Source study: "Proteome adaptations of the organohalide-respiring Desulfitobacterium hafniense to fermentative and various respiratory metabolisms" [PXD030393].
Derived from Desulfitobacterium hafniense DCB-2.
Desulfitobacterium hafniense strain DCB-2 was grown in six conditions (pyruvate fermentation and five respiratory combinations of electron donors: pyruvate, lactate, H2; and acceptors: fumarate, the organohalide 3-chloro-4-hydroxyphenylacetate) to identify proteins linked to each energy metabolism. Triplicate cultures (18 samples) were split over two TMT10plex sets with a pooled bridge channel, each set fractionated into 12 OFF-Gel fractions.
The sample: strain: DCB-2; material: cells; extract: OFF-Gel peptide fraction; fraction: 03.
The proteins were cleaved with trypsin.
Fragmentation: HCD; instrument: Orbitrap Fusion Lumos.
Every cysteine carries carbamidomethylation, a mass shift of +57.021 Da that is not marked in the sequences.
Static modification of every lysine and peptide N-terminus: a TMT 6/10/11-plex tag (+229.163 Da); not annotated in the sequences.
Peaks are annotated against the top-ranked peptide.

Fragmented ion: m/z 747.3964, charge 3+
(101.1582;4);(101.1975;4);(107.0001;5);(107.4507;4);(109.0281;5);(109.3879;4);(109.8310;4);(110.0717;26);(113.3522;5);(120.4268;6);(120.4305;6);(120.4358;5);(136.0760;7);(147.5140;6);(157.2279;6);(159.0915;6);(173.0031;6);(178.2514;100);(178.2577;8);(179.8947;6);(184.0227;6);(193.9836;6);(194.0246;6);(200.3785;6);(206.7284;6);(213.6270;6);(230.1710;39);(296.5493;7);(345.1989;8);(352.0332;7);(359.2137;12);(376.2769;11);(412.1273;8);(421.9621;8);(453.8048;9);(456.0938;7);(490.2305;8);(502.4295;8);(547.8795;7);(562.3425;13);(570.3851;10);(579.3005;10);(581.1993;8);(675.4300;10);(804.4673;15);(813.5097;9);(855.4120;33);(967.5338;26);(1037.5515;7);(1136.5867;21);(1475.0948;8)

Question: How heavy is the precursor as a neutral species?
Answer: With 1.00728 as the proton mass, (m/z − 1.00728) × 3 = 2239.167 Da.

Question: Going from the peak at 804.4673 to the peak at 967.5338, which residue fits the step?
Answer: They sit 163.0665 apart, and that matches tyrosine (Y) (residue mass 163.0633).

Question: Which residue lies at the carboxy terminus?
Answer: The residue is lysine (K).

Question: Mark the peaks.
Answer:
| m/z | ion |
|---|---|
| 376.2769 | y1 |
| 562.3425 | y3 |
| 675.4300 | y4 |
| 804.4673 | y5 |
| 967.5338 | y6 |
| 579.3005 | b3 |
| 855.4120 | b5 |
| 1136.5867 | b8 |
| 110.0717 | immonium H |
| 136.0760 | immonium Y |
| 230.1710 | whole tag |

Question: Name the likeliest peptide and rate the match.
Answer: SFDFEPLAHYEIGEK - 0.99

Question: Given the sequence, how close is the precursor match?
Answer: Calculation gives m/z 747.3928, hence an error of +4.8 ppm.